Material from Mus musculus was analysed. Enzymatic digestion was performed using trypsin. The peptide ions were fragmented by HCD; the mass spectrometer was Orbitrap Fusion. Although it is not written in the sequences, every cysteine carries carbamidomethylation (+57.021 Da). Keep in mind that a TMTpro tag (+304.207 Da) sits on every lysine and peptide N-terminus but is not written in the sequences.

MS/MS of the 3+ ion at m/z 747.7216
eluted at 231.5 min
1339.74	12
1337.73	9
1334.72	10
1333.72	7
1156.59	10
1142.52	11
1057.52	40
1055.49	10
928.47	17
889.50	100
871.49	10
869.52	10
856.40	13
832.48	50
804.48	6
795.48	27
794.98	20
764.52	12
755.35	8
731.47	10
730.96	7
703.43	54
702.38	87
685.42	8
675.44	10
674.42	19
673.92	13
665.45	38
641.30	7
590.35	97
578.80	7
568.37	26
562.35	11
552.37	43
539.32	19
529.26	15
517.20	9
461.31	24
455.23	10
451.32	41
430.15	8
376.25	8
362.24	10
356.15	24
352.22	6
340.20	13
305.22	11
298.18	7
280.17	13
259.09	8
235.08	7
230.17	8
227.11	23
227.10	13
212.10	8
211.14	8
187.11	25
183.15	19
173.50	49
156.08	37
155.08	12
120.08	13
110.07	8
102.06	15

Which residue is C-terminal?
Histidine (H).

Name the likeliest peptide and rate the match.
GVEIEGPLSAQTNWDIAH, confident, 99%

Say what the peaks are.
E immonium (102.06); H immonium (110.07); y1 (156.08); y2 (227.11); int. PLS-H2O (280.17); int. PLS (298.18); cleaved tag (305.22); y3 (340.20); b1 (362.24); y4 (455.23); b2 (461.31); int. TNWD (517.20); a3 (562.35); b3 (590.35); y5 (641.30); a4 (675.44); b4-H2O (685.42); b4 (703.43); y6 (755.35); a5 (804.48); b5 (832.48); y7 (856.40); b6-H2O (871.49); b6 (889.50); y9 (1055.49); y10 (1142.52)

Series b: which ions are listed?
b1, b2, b3, b4, b5 and b6.

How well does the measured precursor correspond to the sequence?
Since the calculated m/z is 747.7205, the error works out to +1.4 ppm.

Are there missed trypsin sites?
There are none.